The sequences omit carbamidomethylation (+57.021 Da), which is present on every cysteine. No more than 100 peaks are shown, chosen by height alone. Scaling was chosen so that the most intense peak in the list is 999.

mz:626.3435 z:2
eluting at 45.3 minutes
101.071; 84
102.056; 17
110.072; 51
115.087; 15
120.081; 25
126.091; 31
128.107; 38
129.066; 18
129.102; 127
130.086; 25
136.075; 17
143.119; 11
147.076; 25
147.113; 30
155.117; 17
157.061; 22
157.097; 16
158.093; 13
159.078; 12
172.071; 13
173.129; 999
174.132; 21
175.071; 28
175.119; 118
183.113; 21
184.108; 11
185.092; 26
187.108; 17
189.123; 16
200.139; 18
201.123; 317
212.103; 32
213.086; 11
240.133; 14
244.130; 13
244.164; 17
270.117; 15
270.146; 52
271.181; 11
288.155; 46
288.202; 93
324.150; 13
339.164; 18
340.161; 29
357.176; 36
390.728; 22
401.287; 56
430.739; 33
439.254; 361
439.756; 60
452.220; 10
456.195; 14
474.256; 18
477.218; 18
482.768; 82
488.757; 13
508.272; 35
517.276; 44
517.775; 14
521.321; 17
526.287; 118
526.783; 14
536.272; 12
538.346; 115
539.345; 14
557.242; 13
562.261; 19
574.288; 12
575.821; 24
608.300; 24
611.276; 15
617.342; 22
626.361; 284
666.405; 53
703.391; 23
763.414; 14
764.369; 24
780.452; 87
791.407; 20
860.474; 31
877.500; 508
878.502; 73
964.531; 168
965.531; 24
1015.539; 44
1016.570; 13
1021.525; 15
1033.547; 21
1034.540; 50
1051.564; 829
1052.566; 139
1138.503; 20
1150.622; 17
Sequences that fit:
1) TVSSPNQHLLR | high, 99%
Mods: none
Calculated mass: 1250.6731 Da
Precursor error: -0.5 ppm
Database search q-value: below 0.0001
Source protein: Ryanodine receptor 2 (Ryr2, E9Q401)
Stretches of unproven order: none
Matched peaks: y1 175.119, y2 288.202, y3 401.287, y4 538.346, y5 666.405, y6 780.452, y6^2 390.728, y7 877.500, y7^2 439.254, y8 964.531, y8^2 482.768, y9 1051.564, y9^2 526.287, y10 1150.622, y10^2 575.821, b2 201.123, b3 288.155, y1-NH3 158.093, y4-NH3 521.321, y6-NH3 763.414, y7-NH3 860.474, y7-NH3^2 430.739, y8-NH3^2 474.256, y9-H2O 1033.547, y9-NH3 1034.540, y9-H2O^2 517.276, b2-H2O 183.113, b3-H2O 270.146, b4-H2O 357.176, a2 173.129, prec-H2O^2 617.342, int(SS-CO) 147.076, int(SS-H2O) 157.061, int(SP-CO) 157.097, int(SS) 175.071, int(PN-CO) 184.108, int(SP) 185.092, int(VS) 187.108, int(PN) 212.103, int(PNQ) 340.161, int(PNQH) 477.218, int(PNQHLL) 703.391, imm. Q 101.071, imm. H 110.072, a2 isotope 174.132, y7^2 isotope 439.756, y9-H2O^2 isotope 517.775, y4 isotope 539.345, y7 isotope 878.502, y8 isotope 965.531, y9 isotope 1052.566

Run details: This one is from Mus musculus. Conditions of this sample: genotype: wild type; material: heart; extract: integral membrane fraction (carbonate-extracted); time: adult. Protein cleavage by trypsin.